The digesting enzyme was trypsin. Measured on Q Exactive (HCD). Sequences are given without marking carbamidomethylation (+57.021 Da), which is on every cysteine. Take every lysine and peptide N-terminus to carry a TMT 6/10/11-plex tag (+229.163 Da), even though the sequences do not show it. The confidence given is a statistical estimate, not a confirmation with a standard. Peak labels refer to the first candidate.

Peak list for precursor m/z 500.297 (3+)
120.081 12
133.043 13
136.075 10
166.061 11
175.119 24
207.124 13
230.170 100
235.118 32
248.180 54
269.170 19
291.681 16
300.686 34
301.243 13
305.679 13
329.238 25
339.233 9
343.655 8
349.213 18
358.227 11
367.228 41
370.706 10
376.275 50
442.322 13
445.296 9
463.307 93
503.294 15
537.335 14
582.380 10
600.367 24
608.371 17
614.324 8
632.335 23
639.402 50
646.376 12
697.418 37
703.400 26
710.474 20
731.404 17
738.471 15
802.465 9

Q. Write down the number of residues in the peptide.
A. 10 residues in total.

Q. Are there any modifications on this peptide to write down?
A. Yes, the peptide is modified: oxidation on M4.

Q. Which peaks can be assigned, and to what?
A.
376.275  y1
463.307  y2
600.367  y3
300.686  y3(2+)
697.418  y4
349.213  y4(2+)
329.238  b1
442.322  b2
646.376  b4
703.400  b5
802.465  b6
445.296  y2-H2O
291.681  y3-H2O(2+)
582.380  b4-CH4SO
639.402  b5-CH4SO
738.471  b6-CH4SO
301.243  a1
230.170  whole tag

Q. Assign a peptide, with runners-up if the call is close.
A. VIGM[+15.9949]GVPHSK (very high)
Probable co-eluting peptide: HIGACVENTLR (3+), giving y1 175.119, y4 503.294, b3 537.335, b4 608.371, y5 632.335, y6 731.404